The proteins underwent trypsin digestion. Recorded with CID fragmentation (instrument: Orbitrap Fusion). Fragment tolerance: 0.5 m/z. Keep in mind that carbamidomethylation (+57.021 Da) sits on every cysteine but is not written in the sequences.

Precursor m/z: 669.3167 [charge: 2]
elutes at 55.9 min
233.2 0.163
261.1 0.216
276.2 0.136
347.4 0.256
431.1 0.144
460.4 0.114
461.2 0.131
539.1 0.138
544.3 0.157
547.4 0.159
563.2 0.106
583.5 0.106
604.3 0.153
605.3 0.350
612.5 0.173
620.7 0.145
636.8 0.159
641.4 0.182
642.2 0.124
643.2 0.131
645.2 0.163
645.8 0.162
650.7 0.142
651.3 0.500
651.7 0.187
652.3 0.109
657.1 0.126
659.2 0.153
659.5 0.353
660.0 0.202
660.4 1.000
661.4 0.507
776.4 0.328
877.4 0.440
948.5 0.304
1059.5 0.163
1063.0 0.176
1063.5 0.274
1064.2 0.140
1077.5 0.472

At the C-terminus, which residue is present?
Arginine (R)

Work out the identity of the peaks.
[(547.4, "y5"), (604.3, "y6"), (661.4, "y7"), (776.4, "y8"), (877.4, "y9"), (948.5, "y10"), (1077.5, "y11"), (261.1, "b2"), (461.2, "b4"), (1059.5, "y11-H2O"), (544.3, "b5-H2O"), (233.2, "a2"), (660.4, "p-H2O²⁺")]

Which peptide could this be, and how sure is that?
IFEATDGGDGSIR [very strong, 99%]

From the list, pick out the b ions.
b2 and b4.

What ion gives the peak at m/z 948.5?
For m/z 948.5, the assignment is y10: the last 10 residues (ATDGGDGSIR), charge 1+.

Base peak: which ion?
The ion at m/z 660.4 is p-H2O²⁺, corresponding to the whole peptide after loss of water.

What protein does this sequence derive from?
Nucleotide-diphospho-sugar transferase domain-containing protein (AB1Y20_009881, A0AB34K5P5), residues 522 to 534.